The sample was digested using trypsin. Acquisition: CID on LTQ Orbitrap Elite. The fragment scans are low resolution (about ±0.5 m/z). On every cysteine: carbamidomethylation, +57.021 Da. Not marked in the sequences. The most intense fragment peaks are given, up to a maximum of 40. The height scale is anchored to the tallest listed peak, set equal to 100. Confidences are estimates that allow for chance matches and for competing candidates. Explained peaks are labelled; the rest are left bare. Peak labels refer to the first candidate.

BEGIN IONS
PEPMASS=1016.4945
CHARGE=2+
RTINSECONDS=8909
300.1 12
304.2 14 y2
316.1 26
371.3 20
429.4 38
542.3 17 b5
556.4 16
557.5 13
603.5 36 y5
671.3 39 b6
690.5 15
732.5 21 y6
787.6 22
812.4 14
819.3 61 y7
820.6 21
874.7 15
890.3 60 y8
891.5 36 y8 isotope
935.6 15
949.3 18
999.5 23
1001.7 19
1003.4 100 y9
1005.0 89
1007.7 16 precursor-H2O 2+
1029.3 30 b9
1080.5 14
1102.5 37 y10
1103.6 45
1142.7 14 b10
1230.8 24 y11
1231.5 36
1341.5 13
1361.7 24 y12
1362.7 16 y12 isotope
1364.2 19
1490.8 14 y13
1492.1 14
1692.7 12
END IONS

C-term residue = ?
R, arginine.

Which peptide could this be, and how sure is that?
1. [-17.0265]-QMLGEEMKVIASELGEER - 0.99

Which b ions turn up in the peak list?
b5, b6, b9 and b10.

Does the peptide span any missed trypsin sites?
Missed cleavage count: 1; located after K8.

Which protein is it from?
Malate synthase A (aceB, P08997), residues 481 to 498.

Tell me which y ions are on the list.
y2, y5, y6, y7, y8, y9, y10, y11, y12 and y13.